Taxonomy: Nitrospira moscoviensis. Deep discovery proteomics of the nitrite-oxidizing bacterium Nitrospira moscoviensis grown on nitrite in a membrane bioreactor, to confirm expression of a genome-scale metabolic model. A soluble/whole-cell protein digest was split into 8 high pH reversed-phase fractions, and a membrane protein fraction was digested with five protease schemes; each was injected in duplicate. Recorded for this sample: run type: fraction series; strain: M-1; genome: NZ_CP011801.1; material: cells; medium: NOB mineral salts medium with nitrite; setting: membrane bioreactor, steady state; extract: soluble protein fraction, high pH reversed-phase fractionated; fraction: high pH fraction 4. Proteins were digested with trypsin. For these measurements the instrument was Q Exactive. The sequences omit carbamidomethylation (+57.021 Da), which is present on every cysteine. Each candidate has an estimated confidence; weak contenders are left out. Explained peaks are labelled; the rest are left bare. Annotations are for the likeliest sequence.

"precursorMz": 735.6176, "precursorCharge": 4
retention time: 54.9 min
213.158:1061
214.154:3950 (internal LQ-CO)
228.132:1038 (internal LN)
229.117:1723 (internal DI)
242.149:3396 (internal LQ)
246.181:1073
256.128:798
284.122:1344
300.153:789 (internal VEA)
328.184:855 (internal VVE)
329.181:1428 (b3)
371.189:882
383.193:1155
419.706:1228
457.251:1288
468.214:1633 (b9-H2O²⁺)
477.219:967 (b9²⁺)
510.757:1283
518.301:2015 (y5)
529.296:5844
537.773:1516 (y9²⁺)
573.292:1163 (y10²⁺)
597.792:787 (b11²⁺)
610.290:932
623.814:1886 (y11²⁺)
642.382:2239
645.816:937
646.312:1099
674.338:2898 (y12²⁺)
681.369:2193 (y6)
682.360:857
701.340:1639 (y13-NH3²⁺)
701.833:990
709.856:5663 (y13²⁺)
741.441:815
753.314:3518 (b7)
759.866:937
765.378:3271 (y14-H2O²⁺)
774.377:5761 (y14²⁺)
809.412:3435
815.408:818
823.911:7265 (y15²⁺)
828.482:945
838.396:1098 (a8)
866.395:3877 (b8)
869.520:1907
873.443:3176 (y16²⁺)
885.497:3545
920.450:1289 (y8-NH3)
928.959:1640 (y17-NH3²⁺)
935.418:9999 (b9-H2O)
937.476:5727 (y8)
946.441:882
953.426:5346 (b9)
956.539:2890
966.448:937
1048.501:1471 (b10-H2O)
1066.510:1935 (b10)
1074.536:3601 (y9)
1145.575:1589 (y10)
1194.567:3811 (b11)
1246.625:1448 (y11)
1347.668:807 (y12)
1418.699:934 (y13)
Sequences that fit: {"TLNHGDDISLQVVEATTAHQQYGTGRK": "99%"}
Precursor mass error: -4.1 ppm; Matched intensity: 72%; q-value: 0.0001; Protein match: Uncharacterized protein (NITMOv2_1768, A0A0K2GB67); Taxon: Nitrospira moscoviensis; Residues whose order the peaks leave open: T1-N3, H4-D7, G23-K27